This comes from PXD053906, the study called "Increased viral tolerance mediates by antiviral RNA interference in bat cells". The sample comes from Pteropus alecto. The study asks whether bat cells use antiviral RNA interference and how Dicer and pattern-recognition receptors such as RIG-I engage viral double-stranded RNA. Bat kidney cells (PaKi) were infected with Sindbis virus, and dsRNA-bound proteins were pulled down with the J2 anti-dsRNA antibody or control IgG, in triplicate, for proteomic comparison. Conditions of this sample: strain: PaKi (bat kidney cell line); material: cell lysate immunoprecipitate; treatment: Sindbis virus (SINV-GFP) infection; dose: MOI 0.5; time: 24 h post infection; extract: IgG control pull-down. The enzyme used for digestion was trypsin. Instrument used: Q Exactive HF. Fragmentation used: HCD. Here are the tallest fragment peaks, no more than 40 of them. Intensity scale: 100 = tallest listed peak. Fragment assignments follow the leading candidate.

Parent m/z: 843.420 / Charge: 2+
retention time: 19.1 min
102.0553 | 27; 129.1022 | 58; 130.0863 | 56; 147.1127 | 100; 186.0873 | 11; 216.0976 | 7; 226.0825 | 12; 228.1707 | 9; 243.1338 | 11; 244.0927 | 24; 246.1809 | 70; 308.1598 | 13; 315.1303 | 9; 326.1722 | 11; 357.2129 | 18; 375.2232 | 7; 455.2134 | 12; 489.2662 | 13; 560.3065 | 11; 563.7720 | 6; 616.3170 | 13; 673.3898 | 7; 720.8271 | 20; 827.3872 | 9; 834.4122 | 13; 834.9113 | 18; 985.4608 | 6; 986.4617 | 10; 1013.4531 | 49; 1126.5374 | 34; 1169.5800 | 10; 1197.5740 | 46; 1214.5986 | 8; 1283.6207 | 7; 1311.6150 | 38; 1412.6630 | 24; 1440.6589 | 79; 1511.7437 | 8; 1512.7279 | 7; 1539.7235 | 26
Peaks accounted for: Imm-E 102.0553, y1-18 129.1022, y1-17 130.0863, y1 147.1127, int(AN) 186.0873, int(NE-28) 216.0976, int(NE-18) 226.0825, y2-18 228.1707, int(LE) 243.1338, int(NE) 244.0927, y2 246.1809, b3-18 308.1598, int(ANE) 315.1303, b3 326.1722, y3-18 357.2129, y3 375.2232, b4 455.2134, y4 489.2662, y5 560.3065, b10^2 563.7720, y11^2 616.3170, y6 673.3898, b13^2 720.8271, b7 827.3872, precursor-18^2 834.4122, precursor-17^2 834.9113, a9 985.4608, b9 1013.4531, b10 1126.5374, a11 1169.5800, b11 1197.5740, y11-17 1214.5986, a12 1283.6207, b12 1311.6150, a13 1412.6630, b13 1440.6589, b14 1539.7235
First choice: (pyro)-QTLESERGELANEVK (confidence 99%)
Modified residues: cyclisation to pyroglutamate on the N-terminus; Molecular formula: C70H116N20O28; Calculated mass: 1684.8268 Da; Explained intensity: 97%; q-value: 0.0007; Taxon: Pteropus alecto